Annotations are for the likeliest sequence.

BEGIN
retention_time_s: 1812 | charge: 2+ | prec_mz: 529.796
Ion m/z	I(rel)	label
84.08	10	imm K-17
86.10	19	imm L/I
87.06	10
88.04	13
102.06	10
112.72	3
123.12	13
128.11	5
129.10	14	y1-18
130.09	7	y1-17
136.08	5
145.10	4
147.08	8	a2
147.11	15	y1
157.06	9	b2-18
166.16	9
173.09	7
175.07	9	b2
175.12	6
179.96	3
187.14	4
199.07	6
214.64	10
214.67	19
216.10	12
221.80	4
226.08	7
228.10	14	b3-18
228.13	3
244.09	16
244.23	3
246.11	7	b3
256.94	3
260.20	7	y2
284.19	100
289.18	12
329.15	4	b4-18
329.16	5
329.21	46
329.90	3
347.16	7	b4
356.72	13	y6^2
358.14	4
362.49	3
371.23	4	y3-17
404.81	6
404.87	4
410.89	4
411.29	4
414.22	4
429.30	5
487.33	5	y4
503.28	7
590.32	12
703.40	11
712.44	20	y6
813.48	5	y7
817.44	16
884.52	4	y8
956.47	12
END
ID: SSATPQVQIK
How sure: very high
Other possibilities: none found
Mods: none
Calculated monoisotopic mass: 1057.5768 Da
Share of listed intensity explained: 29%
Bond coverage: 6 of 9
Source protein: Nitrogen network kinase 1 (NNK1, P36003)
Organism: Saccharomyces cerevisiae
Precursor neutral mass: 1057.577 Da

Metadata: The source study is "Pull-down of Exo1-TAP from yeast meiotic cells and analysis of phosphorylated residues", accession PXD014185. Sample organism: Saccharomyces cerevisiae. Experimental condition: strain: VBD2070; material: meiotic cells; genotype: ndt80 deletion, Exo1-TAP, inducible CDC5; treatment: CDC5 induction; time: 8 h 15 min in meiosis (1 h 15 min after CDC5 induction); medium: sporulation medium; extract: Exo1-TAP pull-down, excised gel band. Protease for the digest: trypsin. Acquisition details: instrument Q Exactive HF-X, fragmentation HCD.